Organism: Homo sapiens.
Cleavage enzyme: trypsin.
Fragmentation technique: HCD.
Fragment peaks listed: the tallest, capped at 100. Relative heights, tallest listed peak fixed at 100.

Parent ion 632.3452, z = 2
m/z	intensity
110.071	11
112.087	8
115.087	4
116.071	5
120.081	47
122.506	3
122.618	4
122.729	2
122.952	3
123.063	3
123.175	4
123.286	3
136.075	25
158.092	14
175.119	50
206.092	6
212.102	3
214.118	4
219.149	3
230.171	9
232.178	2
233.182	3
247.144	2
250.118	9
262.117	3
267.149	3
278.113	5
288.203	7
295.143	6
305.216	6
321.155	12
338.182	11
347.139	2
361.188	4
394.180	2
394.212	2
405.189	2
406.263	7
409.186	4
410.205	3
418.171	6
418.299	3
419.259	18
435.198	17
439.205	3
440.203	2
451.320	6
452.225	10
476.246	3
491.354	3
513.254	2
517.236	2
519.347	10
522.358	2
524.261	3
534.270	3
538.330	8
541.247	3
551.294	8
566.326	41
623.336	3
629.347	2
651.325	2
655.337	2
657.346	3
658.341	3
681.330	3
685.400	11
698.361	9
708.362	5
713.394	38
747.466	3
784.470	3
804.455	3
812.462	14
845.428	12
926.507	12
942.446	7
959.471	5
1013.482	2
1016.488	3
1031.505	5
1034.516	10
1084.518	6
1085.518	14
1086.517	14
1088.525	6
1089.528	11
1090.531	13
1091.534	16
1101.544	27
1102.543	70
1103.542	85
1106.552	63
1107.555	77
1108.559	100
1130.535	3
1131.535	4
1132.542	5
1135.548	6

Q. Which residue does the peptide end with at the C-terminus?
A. It is arginine (R).

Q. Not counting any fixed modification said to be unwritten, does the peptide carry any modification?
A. Yes, specifically a TMTpro tag on the N-terminus.

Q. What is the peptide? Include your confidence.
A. [TMTpro]-NFFVNYR, probability 99%

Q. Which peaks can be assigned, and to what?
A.
112.087  R-NH3 immonium
120.081  F immonium
136.075  Y immonium
158.092  y1-NH3
175.119  y1
305.216  whole tag
321.155  y2-NH3
338.182  y2
361.188  internal FVN
394.212  internal FFV
419.259  b1
435.198  y3-NH3
452.225  y3
534.270  y4-NH3
538.330  a2
551.294  y4
566.326  b2
623.336  precursor-H2O++
681.330  y5-NH3
685.400  a3
698.361  y5
713.394  b3
784.470  a4
812.462  b4
845.428  y6
926.507  b5

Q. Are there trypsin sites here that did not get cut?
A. None.

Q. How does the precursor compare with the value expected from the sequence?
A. Error +2.1 ppm vs. calculated m/z 632.3439.

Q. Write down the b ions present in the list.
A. b1, b2, b3, b4 and b5.